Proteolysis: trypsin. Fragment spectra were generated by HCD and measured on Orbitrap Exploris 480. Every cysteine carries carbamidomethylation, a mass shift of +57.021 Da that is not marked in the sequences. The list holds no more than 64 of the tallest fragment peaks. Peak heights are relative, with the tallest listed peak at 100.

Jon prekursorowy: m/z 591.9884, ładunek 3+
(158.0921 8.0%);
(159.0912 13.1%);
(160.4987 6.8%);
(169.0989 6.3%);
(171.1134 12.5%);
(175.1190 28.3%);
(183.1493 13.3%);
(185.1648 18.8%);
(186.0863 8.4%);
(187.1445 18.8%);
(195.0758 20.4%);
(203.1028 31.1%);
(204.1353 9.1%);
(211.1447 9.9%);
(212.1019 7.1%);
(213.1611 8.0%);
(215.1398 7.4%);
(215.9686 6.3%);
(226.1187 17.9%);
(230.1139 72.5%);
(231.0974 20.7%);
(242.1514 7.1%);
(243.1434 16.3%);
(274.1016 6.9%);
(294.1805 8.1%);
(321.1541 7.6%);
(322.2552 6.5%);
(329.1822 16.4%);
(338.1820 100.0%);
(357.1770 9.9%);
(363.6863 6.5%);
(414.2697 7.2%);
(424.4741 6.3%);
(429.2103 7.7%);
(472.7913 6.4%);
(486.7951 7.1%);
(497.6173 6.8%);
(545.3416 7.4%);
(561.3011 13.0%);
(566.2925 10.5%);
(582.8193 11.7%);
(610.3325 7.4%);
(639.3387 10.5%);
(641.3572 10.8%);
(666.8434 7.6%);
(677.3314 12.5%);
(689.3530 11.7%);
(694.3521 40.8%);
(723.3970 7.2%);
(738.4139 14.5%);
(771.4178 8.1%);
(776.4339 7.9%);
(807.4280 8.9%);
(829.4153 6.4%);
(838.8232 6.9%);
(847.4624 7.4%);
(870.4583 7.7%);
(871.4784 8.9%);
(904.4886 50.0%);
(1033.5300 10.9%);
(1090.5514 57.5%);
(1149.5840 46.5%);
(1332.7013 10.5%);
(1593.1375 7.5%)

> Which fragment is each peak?
* 175.1190 = y1
* 338.1820 = y2
* 566.2925 = y4
* 694.3521 = y5
* 807.4280 = y6
* 904.4886 = y7
* 1033.5300 = y8
* 1090.5514 = y9
* 1332.7013 = y11
* 666.8434 = y11^2
* 723.3970 = y12^2
* 230.1139 = b2
* 329.1822 = b3
* 158.0921 = y1-NH3
* 321.1541 = y2-NH3
* 677.3314 = y5-NH3
* 212.1019 = b2-H2O
* 183.1493 = int(PI-CO)
* 185.1648 = int(VI-CO)
* 211.1447 = int(PI)
* 213.1611 = int(VI)
* 242.1514 = int(IQ)
* 243.1434 = int(NK)
* 357.1770 = int(QLD)
* 429.2103 = int(NKGE)

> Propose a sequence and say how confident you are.
1) TQVINKGEPIQLDYR [confident]